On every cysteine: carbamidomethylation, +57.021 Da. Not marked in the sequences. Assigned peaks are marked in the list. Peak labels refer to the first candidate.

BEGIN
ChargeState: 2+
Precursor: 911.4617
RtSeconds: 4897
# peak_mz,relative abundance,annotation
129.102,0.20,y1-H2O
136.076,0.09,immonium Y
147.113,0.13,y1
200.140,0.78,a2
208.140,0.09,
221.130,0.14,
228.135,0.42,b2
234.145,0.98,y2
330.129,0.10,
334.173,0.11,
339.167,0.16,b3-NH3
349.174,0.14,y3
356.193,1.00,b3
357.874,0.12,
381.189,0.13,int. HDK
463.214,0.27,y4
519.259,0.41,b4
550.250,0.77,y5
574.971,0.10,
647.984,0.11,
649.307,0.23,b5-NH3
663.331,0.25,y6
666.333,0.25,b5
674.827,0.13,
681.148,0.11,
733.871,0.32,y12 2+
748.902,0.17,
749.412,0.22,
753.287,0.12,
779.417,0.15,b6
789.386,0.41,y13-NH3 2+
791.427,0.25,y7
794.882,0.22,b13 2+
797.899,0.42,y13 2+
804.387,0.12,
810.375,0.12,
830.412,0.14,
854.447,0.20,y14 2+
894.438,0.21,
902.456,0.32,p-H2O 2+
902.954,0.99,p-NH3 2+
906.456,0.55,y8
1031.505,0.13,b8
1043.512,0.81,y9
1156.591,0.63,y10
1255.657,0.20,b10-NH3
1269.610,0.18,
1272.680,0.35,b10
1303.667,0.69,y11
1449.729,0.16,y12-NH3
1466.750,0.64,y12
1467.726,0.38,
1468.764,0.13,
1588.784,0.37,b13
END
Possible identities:
  NLQYFIHDKISNDSK [0.99]
Modifications: none; Molecular formula: C81H124N22O26; Theoretical neutral mass: 1820.9057 Da; Matched intensity: 83%; Bond coverage: 14 of 14; Organism: Saccharomyces cerevisiae; Neutral mass: 1820.909 Da; Stretches of unproven order: none

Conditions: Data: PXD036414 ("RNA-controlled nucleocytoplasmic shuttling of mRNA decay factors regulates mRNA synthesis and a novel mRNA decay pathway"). The biological material was derived from Saccharomyces cerevisiae. Sample conditions: treatment: anti-FLAG pull-down (bait Xrn1-FLAG); extract: SDS-PAGE in-gel tryptic digest. Protein cleavage by trypsin. Recorded with HCD fragmentation (instrument: Q Exactive).